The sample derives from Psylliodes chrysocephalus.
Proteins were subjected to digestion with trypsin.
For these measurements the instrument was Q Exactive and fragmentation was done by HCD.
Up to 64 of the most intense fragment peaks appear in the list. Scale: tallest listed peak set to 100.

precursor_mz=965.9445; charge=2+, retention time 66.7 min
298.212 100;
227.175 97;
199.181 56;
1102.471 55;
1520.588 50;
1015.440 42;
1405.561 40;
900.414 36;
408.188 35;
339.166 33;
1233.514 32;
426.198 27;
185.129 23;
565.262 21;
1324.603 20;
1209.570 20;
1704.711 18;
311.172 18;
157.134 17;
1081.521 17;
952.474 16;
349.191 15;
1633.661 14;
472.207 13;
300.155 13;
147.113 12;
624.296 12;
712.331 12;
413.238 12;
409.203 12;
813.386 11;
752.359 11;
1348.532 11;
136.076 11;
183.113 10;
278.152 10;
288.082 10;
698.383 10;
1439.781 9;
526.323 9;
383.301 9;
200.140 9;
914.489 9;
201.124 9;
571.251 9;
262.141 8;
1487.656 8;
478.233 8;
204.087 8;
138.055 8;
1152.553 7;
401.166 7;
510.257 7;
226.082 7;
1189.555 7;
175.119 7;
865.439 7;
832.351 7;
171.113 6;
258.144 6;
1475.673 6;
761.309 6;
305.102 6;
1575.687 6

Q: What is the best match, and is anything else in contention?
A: ILALDGDMSN(+0.98)STFSEAMK
Assignment confidence: 99%

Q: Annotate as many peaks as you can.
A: 147.113 y1, 157.134 internal-LA-CO, 185.129 internal-LA, 199.181 a2, 227.175 b2, 278.152 y2, 288.082 internal-DGD, 298.212 b3, 300.155 internal-ALD, 349.191 y3, 401.166 internal-LDGD, 413.238 internal-LALD, 478.233 y4, 526.323 b5, 565.262 y5, 712.331 y6, 813.386 y7, 900.414 y8, 1015.440 y9, 1102.471 y10, 1233.514 y11, 1348.532 y12, 1405.561 y13, 1520.588 y14, 1633.661 y15, 1704.711 y16

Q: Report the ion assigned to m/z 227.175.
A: The annotation at m/z 227.175 is b2, which stands for the first 2 residues (IL), charge 1+.

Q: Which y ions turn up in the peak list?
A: y1, y2, y3, y4, y5, y6, y7, y8, y9, y10, y11, y12, y13, y14, y15 and y16.

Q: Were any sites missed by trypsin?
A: No.